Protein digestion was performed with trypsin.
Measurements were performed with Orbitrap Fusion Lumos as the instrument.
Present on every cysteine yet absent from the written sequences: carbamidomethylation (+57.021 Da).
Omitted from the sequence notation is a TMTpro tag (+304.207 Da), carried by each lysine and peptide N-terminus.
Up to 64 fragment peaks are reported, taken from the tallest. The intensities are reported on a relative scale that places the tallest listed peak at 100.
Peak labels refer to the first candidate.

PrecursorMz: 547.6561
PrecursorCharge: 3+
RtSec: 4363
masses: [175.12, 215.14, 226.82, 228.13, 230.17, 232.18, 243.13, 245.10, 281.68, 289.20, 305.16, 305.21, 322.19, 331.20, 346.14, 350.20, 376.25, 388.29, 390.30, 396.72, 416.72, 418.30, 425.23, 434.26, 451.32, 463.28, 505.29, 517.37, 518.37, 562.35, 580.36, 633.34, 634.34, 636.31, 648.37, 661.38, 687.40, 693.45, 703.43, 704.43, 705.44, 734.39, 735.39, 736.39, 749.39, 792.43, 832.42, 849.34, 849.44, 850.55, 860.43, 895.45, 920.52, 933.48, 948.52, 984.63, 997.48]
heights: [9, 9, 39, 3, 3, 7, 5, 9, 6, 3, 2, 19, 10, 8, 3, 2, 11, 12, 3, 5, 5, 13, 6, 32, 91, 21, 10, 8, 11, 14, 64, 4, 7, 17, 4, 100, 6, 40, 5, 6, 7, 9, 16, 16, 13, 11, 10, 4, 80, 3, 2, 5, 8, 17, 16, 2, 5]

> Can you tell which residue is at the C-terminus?
Lysine, symbol K.

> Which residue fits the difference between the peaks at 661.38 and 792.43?
For a gap of 131.05, the match is methionine (M), with residue mass 131.04.

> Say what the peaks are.
| m/z | ion |
|---|---|
| 451.32 | y_1 |
| 580.36 | y_2 |
| 693.45 | y_3 |
| 434.26 | b_1 |
| 661.38 | b_3 |
| 792.43 | b_4 |
| 849.44 | b_5 |
| 948.52 | b_6 |
| 562.35 | y_2-18 |
| 281.68 | y_2-18^2 |
| 832.42 | b_5-17 |
| 920.52 | a_6 |
| 215.14 | int(LE-28) |
| 228.13 | int(LN) |
| 243.13 | int(LE) |
| 305.21 | intact tag |

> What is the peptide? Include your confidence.
ELNMGVLEK
Confidence: 0.99

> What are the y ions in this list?
y1, y2 and y3.

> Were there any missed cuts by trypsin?
Zero missed sites.

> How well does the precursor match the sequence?
The deviation from the calculated m/z of 547.6561 is 0.0 ppm.

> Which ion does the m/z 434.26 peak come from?
m/z: 434.26 | Ion: b_1 | Description: the first residue (E), charge 1+